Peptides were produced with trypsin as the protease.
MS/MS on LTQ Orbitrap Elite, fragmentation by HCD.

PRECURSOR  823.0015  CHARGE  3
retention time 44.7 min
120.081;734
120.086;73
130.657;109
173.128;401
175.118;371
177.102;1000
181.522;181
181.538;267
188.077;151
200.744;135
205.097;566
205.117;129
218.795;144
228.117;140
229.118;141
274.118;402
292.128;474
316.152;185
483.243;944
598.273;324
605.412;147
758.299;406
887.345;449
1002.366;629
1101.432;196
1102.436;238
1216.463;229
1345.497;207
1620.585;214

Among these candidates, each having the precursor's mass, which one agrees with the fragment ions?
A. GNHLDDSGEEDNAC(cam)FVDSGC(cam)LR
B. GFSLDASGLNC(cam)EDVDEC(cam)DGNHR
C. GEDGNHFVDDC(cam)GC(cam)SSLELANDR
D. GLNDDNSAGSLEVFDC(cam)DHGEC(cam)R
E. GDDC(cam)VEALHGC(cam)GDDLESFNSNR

B, namely GFSLDASGLNC(cam)EDVDEC(cam)DGNHR. Count of matched b and y ions: 1 for A, 11 for B, 1 for C, 1 for D and 1 for E.

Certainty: 0.99
Fragment ions:
* 120.081 = immonium F
* 175.118 = y1
* 177.102 = a2
* 205.097 = b2
* 229.118 = LD internal
* 274.118 = b3-H2O
* 292.128 = b3
* 316.152 = SLD internal
* 483.243 = y4
* 598.273 = y5
* 758.299 = y6
* 887.345 = y7
* 1002.366 = y8
* 1101.432 = y9
* 1102.436 = y9 13C
* 1216.463 = y10
* 1345.497 = y11